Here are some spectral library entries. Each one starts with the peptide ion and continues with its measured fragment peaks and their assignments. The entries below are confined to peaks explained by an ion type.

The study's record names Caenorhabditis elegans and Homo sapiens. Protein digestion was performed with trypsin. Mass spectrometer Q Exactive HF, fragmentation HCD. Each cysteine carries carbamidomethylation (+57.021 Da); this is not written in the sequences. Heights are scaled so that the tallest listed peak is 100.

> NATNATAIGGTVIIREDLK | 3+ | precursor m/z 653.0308
143.118 38 int IG-CO
145.097 17 int AT-CO
147.113 74 y1
155.081 21 int AT-H2O
158.093 95 a2
169.060 14 b2-NH3
171.113 28 int IG
173.092 27 int AT
186.088 71 b2
198.088 14 int TN-H2O
201.124 36 int TV
216.099 30 int TN
228.135 19 int IGG
229.118 24 int DL
258.146 17 int GTV
260.197 71 y2
269.125 52 b3-H2O
270.105 17 b3-NH3
287.135 40 b3
358.171 14 int ATNA
592.335 14 y11-NH3 2+
600.851 27 y11 2+
657.396 33 y12 2+
692.910 22 y13 2+
743.440 22 y14 2+
773.461 21 y6
886.541 30 y7
985.608 18 y8
1143.666 19 y10
1182.691 16 y11-H2O
1200.699 100 y11
1313.779 27 y12
1384.825 15 y13
Conf.: very strong

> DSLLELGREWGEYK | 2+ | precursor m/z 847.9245
129.102 71 y1-H2O
130.086 46 y1-NH3
136.076 100 imm Y
147.113 80 y1
159.092 12 imm W
175.071 10 a2
183.113 12 int SL-H2O
199.181 19 int LL-CO
201.124 20 int SL
203.067 27 b2
215.139 18 int LE-CO
227.175 21 int LL
243.134 20 int LE
292.167 11 y2-H2O
298.140 87 b3-H2O
310.177 63 y2
316.150 60 b3
429.235 19 b4
496.241 13 y4
558.272 12 b5
690.352 17 y11 2+
1013.526 13 b9
1024.487 35 y8
1137.571 42 y9
1249.575 10 y10-NH3
1266.608 46 y10
1357.678 14 a12
1379.706 23 y11
1385.668 49 b12
1548.724 12 b13
Conf.: very strong

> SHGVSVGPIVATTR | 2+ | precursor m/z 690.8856
110.072 37 imm H
143.118 7 int VA-CO
155.082 6 int GP
167.093 5 int HG-CO
169.098 5 int VS-H2O
171.113 5 int VA
175.119 27 y1
185.165 6 int IV-CO
187.108 5 int VS
195.090 9 int HG
197.104 13 a2
213.160 5 int IV
225.099 100 b2
264.109 6 b3-H2O
276.167 6 y2
282.120 51 b3
353.192 13 a4
381.188 20 b4
450.212 10 b5-H2O
468.220 7 b5
549.276 6 b6-H2O
567.295 5 b6
647.377 11 y13 2+
757.461 13 y7
814.482 40 y8
913.557 15 y9
1000.581 47 y10
1099.649 12 y11
1156.669 58 y12
Conf.: very strong